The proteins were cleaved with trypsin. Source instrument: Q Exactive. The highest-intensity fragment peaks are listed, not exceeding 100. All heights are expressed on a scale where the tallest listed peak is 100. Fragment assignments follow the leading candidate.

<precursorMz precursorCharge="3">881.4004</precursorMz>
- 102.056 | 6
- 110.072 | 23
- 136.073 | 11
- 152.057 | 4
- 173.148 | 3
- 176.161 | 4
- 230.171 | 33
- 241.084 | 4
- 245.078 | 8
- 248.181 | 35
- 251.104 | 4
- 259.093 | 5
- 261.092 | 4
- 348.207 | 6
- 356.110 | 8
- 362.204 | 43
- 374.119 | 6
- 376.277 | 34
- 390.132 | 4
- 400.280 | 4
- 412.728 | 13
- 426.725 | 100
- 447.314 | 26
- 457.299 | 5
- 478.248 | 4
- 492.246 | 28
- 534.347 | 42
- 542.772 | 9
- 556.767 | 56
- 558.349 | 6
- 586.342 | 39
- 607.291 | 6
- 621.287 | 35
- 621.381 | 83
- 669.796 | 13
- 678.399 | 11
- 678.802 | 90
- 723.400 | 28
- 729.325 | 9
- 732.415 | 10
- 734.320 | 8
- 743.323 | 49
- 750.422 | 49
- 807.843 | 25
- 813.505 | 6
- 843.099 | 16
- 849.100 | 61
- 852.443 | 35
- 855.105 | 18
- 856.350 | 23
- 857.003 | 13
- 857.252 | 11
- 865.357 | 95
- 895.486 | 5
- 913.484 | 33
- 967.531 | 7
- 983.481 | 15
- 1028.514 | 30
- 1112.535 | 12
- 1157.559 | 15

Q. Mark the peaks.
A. E immonium = 102.056, H immonium = 110.072, whole tag = 230.171, int(EE-H2O) = 241.084, int(ED) = 245.078, int(EE) = 259.093, int(EM) = 261.092, int(EED-H2O) = 356.110, b5++ = 362.204, int(EED) = 374.119, y1+ = 376.277, int(EME) = 390.132, b2+ = 400.280, b6++ = 426.725, y2+ = 447.314, b3+ = 457.299, b7++ = 492.246, y3+ = 534.347, b8++ = 556.767, a4+ = 558.349, b4+ = 586.342, b9++ = 621.287, y4+ = 621.381, b10-H2O++ = 669.796, b10++ = 678.802, b5+ = 723.400, y5-H2O+ = 732.415, b11-H2O++ = 734.320, b11++ = 743.323, y5+ = 750.422, b12++ = 807.843, b6+ = 852.443, b13-H2O++ = 856.350, b13++ = 865.357, y6+ = 913.484, b7+ = 983.481, y7+ = 1028.514, b8+ = 1112.535, y8+ = 1157.559

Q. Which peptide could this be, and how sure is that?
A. [TMT6plex]-GLGEHEMEEDEEDYESSAK[TMT6plex]
Conf.: 0.99

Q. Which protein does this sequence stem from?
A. Leucyl-cystinyl aminopeptidase (LNPEP, Q9UIQ6), residues 57 to 75.

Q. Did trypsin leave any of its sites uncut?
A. None present.